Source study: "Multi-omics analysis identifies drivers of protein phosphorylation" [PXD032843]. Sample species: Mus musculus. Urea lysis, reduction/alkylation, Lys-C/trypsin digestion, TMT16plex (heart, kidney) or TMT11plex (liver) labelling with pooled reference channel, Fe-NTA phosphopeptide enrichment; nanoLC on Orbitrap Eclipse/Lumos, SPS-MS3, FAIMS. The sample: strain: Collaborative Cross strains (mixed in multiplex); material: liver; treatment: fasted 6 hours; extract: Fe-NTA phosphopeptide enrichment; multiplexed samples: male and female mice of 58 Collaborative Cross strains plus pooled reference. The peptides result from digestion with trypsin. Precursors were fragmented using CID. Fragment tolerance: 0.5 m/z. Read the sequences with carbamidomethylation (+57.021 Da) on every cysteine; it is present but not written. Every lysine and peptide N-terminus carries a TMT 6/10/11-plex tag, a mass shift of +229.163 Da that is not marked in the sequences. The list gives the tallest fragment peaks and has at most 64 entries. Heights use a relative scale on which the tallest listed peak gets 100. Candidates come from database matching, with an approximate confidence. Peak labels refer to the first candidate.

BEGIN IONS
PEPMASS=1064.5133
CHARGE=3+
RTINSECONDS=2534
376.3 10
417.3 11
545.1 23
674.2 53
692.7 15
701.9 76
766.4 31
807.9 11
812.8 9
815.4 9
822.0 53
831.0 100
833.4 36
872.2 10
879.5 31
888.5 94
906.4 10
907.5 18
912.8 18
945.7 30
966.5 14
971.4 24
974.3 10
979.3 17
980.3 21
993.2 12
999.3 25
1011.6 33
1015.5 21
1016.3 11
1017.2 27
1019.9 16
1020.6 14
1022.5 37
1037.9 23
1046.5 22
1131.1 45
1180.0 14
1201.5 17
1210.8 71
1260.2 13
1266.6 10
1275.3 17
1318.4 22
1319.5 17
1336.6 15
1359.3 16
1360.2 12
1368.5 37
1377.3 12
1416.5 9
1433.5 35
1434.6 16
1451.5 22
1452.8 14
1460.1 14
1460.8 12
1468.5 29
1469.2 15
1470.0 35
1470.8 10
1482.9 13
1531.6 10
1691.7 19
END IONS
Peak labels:
376.3	y1
833.4	y5
417.3	y5²⁺
701.9	y8²⁺
888.5	y11²⁺
945.7	y12²⁺
807.9	y16³⁺
545.1	b3
674.2	b4
872.2	b6
971.4	b7
1416.5	b10
766.4	b11²⁺
1180.0	b16²⁺
815.4	y5-H2O
879.5	y11-H2O²⁺
980.3	y13-H3PO4²⁺
1275.3	y18-H3PO4²⁺
1318.4	b10-H3PO4
1433.5	b11-H3PO4
1691.7	b13-H3PO4
1131.1	b16-H3PO4²⁺
822.0	b12-H2O²⁺ or y10-H2O²⁺
831.0	y10²⁺ or b12²⁺
1210.8	y16²⁺ or y17-H3PO4²⁺
1531.6	b11 or y9
1319.5	b10-H3PO4+i
1434.6	b11-H3PO4+i
Candidates, best first:
1. EGEEPTVYS[Phospho]DDEEPKDETARK - 95%
Mods: phosphorylation on S9
Precursor mass error: +0.5 ppm
Bonds covered: 11 of 20
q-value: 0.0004
Protein match: Membrane-associated progesterone receptor component 1 (Pgrmc1, O55022)
Species: Mus musculus
Order not shown by the fragments: E1-E3, Y8-S9, P14-D16, E17-R20